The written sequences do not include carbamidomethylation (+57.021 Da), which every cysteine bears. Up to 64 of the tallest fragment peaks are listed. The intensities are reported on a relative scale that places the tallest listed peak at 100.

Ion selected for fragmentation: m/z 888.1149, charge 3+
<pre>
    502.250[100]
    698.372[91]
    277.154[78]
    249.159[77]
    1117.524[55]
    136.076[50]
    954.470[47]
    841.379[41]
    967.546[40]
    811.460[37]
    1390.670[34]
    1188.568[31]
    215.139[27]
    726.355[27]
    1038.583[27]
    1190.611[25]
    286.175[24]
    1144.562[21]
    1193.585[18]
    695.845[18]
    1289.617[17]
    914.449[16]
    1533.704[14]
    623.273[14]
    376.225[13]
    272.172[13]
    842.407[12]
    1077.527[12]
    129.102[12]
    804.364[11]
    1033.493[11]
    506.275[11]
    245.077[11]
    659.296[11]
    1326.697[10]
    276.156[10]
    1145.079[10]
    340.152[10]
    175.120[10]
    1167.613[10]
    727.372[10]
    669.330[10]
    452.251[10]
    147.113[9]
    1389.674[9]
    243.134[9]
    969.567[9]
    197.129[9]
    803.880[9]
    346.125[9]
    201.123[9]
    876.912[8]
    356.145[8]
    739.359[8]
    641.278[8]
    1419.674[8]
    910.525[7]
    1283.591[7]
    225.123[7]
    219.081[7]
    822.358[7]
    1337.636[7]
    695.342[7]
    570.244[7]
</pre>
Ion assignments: y1 = 147.113; y2 = 276.156; y4 = 502.250; y6 = 698.372; y7 = 811.460; y8 = 910.525; y9 = 967.546; y10 = 1038.583; y11 = 1167.613; y22++ = 1193.585; b2 = 277.154; b3 = 376.225; b7 = 822.358; b9 = 1077.527; b10 = 1190.611; b11 = 1337.636; b11++ = 669.330; b16++ = 876.912; y1-H2O = 129.102; b12-H2O = 1390.670; b12-H2O++ = 695.845; b13-H2O++ = 739.359; b14-H2O++ = 803.880; b14-NH3++ = 804.364; a2 = 249.159; internal PV = 197.129; internal VT = 201.123; internal M(+15.99)A = 219.081; internal PEE = 356.145; imm. Y = 136.076
Ranking:
- YLVTDDDRVIM(+15.99)ASEAGVLPVPEEK | 99%
PTMs: oxidation on M11
Chemical formula: C116H188N28O41S
Mass error: +0.8 ppm
Matched intensity: 58%
Bond coverage: 15 of 23
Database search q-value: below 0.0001
Observed mass: 2661.323 Da
Residues the ladder does not order: Y1-L2, T4-D7, R8-V9, A12-S13, P19-V20, P21-E22
Probably co-isolated: EIDETAYIDGYSFPR/2 at m/z 888.41, with y1 = 175.120; b2 = 243.134; y2 = 272.172; y4 = 506.275; y6 = 726.355; y7 = 841.379; y8 = 954.470; y10 = 1188.568; y11 = 1289.617

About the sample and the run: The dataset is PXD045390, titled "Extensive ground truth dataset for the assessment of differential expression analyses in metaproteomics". Proteolysis was carried out with trypsin. Instrument: Orbitrap Exploris 480, HCD.